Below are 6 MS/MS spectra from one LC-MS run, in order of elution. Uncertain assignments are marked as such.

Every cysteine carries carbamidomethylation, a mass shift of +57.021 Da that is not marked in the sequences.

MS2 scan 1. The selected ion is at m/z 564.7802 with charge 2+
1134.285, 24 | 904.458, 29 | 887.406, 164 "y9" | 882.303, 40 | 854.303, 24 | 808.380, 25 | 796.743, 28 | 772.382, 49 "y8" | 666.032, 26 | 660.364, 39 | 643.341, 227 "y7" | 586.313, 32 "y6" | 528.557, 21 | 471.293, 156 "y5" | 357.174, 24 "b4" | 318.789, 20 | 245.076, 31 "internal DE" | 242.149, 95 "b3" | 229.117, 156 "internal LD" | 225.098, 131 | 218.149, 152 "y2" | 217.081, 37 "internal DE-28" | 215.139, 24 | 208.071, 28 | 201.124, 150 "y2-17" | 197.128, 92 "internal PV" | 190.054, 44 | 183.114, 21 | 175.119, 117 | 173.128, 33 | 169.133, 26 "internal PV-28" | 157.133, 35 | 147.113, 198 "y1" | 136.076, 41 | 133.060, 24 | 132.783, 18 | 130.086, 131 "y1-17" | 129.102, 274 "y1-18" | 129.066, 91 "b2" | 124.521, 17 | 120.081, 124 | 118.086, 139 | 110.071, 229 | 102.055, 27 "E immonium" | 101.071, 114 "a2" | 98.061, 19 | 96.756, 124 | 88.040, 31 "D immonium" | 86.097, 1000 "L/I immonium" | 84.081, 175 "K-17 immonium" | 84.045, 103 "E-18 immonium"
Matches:
* GALDEGN[Deamidated]GPVAK | 0.99
Calculated monoisotopic mass: 1127.5459 Da
Observed mass: 1127.546 Da

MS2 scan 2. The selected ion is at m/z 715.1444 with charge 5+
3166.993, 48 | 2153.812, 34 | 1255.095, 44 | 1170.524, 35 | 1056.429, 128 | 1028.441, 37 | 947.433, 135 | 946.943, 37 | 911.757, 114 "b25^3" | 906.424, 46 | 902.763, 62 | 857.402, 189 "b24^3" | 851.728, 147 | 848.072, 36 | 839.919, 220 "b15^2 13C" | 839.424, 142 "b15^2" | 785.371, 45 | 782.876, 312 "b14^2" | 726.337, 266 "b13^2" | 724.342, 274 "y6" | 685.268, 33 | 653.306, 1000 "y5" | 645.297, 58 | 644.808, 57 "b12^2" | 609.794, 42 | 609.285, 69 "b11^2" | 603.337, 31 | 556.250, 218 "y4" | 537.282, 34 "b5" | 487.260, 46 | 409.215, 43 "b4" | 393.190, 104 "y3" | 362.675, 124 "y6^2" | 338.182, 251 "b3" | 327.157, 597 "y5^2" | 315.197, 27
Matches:
* SHLAQDSNNIHAYIIPAGDAHQSEYIAPYSMR via the M+2 peak | 0.85
Calculated monoisotopic mass: 3568.6794 Da
Observed mass: 3570.686 Da (M+2 peak)

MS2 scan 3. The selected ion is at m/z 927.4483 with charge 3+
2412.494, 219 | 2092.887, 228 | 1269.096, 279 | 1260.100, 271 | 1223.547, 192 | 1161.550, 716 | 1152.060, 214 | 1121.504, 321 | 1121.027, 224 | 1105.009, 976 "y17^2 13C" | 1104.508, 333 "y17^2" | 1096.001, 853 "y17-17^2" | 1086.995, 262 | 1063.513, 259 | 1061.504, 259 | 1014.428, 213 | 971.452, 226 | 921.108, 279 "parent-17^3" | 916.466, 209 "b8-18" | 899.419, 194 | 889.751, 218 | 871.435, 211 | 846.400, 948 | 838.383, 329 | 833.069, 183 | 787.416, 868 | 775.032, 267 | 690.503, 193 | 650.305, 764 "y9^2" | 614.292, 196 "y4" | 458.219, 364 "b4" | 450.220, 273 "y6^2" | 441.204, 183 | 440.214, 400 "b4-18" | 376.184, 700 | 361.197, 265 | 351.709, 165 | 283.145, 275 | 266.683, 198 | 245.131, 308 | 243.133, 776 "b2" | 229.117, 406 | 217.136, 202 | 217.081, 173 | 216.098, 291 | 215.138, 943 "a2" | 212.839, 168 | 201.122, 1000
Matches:
* IENTISYITSELDERDREEFYR via the M+2 peak | 0.90
Calculated monoisotopic mass: 2777.3144 Da
Observed mass: 2779.323 Da (M+2 peak)

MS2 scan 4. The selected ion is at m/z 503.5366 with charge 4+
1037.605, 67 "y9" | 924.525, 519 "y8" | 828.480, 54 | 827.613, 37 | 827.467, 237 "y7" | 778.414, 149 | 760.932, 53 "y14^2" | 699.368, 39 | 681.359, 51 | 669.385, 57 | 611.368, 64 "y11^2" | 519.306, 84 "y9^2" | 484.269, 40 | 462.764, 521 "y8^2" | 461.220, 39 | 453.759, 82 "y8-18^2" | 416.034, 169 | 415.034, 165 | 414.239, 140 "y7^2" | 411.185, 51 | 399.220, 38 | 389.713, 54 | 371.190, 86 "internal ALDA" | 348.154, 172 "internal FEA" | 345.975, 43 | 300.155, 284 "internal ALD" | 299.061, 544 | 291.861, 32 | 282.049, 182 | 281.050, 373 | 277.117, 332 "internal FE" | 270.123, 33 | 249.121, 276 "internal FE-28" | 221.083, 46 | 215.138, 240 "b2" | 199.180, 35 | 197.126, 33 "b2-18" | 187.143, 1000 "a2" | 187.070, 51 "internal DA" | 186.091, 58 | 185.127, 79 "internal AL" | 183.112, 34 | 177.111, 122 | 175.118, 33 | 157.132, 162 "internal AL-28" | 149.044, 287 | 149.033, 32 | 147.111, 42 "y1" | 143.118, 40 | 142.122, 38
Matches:
* TLFEALDAILPPKRPSDK | 0.90
Calculated monoisotopic mass: 2010.1150 Da
Observed mass: 2010.117 Da

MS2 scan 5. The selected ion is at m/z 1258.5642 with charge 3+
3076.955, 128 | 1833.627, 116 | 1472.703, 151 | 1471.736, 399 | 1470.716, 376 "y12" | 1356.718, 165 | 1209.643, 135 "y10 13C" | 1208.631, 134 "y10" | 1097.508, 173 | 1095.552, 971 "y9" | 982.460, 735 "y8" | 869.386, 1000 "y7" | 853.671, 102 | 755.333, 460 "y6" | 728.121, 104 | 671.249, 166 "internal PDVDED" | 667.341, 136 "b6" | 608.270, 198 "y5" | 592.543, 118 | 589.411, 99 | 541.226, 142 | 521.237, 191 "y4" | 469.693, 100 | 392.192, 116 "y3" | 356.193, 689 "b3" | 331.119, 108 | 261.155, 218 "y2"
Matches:
* NQLPDVDEDASSSNDGDVQDSIDFILLNFSEMNK via the M+2 peak | 0.70
* NQLPDVDEDASSSN[Deamidated]DGDVQDSIDFILLNFSEMNK via the M+1 peak | 0.15
A deamidated peptide is hard to tell from a heavier isotope of the unmodified one.
Observed mass: 3772.671 Da (M+2 peak)

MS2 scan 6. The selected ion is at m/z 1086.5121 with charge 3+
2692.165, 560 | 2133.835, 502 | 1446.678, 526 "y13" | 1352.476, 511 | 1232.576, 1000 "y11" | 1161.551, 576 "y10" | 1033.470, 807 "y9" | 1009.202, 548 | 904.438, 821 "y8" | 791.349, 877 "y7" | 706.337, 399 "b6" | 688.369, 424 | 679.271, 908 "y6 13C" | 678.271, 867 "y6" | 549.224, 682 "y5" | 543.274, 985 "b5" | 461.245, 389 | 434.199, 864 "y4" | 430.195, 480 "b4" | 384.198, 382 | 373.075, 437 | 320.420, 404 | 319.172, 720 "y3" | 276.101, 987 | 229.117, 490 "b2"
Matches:
* DISNIYVMDNITDSDITLAQELLEDDGSR via the M+2 peak | 0.95
Calculated monoisotopic mass: 3254.5136 Da
Observed mass: 3256.514 Da (M+2 peak)

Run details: The sample is from Trichoplax sp. H2. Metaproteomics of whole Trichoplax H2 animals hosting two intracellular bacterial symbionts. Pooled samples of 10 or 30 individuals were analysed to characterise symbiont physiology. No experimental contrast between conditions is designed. The sample: material: whole animals. Peptides were produced with trypsin as the protease. Tandem mass spectra were obtained on Q Exactive by means of HCD fragmentation.